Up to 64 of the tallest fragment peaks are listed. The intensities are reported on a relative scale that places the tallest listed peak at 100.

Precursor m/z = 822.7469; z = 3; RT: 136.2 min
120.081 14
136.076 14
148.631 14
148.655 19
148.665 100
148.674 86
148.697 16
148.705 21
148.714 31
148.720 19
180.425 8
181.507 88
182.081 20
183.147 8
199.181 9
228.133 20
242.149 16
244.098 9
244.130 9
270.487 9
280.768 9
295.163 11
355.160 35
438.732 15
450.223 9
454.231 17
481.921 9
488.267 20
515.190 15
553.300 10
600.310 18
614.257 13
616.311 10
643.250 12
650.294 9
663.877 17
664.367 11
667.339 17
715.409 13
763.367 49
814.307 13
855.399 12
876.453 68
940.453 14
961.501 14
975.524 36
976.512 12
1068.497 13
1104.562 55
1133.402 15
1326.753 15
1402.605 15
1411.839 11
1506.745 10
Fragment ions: {"y1+ +Y": 182.081, "y2+ +I": 295.163, "y9+": 961.501, "b5+": 600.310, "b6+ +Y": 763.367, "b7+ +L": 876.453, "b8+ +V": 975.524, "b9+ +E": 1104.562, "int GGI": 228.133, "int PEQ": 355.160, "int PEQV": 454.231, "int QC[Carbamidomethyl]PE": 515.190, "int PEQVV": 553.300, "imm. Y": 136.076}
Candidates, best first:
1) LM[Oxidation]EPIYLVEIQC[Carbamidomethyl]PEQVVGGIY, probable
PTMs: oxidation on M2 and carbamidomethylation on C12
Error: -1.4 ppm
Intensity explained: 33%
Bond coverage: 8 of 20
Species: Homo sapiens
Precursor neutral mass: 2465.219 Da
Residues whose order the peaks leave open: L1-I5, I10-C12, P13-G19

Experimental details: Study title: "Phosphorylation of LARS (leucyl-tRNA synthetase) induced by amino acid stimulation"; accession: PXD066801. Species: Homo sapiens. The sample: strain: HEK293T; material: cells; genotype: overexpression of FLAG-tagged LARS; extract: anti-FLAG affinity purification, in-gel digest of LARS band. Peptides were generated by digestion with trypsin. Instrument = Orbitrap Eclipse.